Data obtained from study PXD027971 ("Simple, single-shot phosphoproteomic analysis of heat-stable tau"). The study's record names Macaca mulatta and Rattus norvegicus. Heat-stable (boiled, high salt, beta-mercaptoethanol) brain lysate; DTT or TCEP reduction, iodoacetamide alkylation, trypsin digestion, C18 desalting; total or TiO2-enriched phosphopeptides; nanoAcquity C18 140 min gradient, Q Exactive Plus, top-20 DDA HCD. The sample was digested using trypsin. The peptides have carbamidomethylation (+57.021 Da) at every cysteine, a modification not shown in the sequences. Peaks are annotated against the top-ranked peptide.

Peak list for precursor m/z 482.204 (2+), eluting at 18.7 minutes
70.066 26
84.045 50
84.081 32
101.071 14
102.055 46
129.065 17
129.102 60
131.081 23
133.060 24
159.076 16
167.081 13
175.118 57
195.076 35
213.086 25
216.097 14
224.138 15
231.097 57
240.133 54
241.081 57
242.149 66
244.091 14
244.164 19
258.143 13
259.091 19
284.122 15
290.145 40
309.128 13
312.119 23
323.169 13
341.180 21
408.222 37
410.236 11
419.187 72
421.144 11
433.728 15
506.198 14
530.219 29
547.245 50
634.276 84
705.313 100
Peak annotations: y1 +R = 175.12, y2 +D = 290.15, y3 +E = 419.19, y4 +Q = 547.25, y5 +S = 634.28, y6 +A = 705.31, b2 +EE = 259.09, y4-NH3 = 530.22, y5-NH3^2 = 309.13, b2-H2O = 241.08, b3-H2O = 312.12, a1 = 102.06, a2 = 231.10, internal AS-CO = 131.08, internal AS = 159.08, internal SQ = 216.10, immonium E-H2O = 84.05, immonium Q = 101.07
Interpretation: EEASQEDR
Estimated confidence: confident, 99%
Runners-up: n/a
Chemical formula: C36H58N12O19; Calculated mass: 962.3941 Da; Bond coverage: 6 of 7; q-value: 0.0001; Species: Rattus norvegicus; Residues the ladder does not order: none